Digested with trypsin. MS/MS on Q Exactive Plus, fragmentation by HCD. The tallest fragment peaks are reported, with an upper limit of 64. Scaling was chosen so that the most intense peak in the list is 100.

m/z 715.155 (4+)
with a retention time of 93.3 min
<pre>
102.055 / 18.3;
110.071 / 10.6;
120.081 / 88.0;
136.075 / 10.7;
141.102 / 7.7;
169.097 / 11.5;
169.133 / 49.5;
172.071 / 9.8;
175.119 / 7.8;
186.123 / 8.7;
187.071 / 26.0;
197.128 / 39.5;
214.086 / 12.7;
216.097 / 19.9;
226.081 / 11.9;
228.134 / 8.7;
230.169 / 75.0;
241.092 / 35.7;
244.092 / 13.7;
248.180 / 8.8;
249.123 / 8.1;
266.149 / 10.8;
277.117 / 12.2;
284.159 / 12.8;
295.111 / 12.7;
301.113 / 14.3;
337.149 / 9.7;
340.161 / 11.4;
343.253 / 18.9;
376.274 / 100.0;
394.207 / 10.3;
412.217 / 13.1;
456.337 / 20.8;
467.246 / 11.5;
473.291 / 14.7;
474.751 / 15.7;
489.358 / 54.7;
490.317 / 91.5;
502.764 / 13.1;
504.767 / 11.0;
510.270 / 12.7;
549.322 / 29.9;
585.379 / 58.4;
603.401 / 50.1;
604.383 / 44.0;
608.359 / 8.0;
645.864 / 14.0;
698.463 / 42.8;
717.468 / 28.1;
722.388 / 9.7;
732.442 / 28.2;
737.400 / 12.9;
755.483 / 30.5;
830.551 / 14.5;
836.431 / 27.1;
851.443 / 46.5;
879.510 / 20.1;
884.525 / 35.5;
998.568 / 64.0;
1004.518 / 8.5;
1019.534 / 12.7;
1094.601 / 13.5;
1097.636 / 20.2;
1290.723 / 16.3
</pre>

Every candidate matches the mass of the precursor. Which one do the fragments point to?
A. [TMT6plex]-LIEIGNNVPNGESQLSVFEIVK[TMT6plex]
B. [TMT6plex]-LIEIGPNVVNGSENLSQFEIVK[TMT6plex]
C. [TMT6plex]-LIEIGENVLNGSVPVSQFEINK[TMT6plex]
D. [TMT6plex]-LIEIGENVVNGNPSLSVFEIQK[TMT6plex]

Option C. The b and y ion matches total 7 for A, 7 for B, 16 for C and 9 for D.

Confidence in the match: 0.99
What each peak is: imm E 102.055 | imm F 120.081 | internal VP-CO 169.133 | internal NG 172.071 | internal GE 187.071 | internal VP 197.128 | internal SQ 216.097 | internal EN-H2O 226.081 | internal LN 228.134 | cleaved tag 230.169 | internal EN 244.092 | internal FE-CO 249.123 | internal SVP-H2O 266.149 | internal FE 277.117 | internal SVP 284.159 | internal GEN 301.113 | b1 343.253 | y1 376.274 | internal PVSQ 412.217 | b2 456.337 | y2-NH3 473.291 | y2 490.317 | b3 585.379 | y3 603.401 | y9 2+ 645.864 | b4 698.463 | y4 732.442 | b5 755.483 | y5 879.510 | b6 884.525 | b7 998.568 | y7 1094.601 | b8 1097.636 | y9 1290.723